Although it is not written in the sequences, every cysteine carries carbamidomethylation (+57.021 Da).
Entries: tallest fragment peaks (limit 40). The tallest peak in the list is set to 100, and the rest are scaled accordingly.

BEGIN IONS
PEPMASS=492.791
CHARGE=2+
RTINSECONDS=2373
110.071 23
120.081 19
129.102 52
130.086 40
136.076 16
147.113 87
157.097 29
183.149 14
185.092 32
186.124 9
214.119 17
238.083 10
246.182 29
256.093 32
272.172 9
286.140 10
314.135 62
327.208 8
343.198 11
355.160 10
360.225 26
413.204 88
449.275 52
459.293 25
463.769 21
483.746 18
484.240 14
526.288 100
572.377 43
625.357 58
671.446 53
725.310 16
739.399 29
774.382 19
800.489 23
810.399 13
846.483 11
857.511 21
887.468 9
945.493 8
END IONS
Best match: PSLDIKSPK
ID confidence: good
Modifications: none
Precursor neutral mass: 983.567 Da
Cleavage: one end was not made by the enzyme
Order not fixed by the main ion series: P1-S2, L3-D4, K6-P8
Fragment ions: b5 526.288 | b4 413.204 | y1 147.113 | y1-H2O 129.102 | y5 572.377 | y1-NH3 130.086 | b2 185.092 | a2 157.097 | y4 459.293 | y7 800.489

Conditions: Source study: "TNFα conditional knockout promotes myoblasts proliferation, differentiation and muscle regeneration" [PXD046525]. The sample is from Mus musculus. Sample details: material: primary myoblasts; genotype: floxed control (Tnf flox); time: 2 days differentiation; extract: nuclear protein fraction. Protein digestion was performed with trypsin. Mass spectrometer Orbitrap Exploris 480, fragmentation HCD.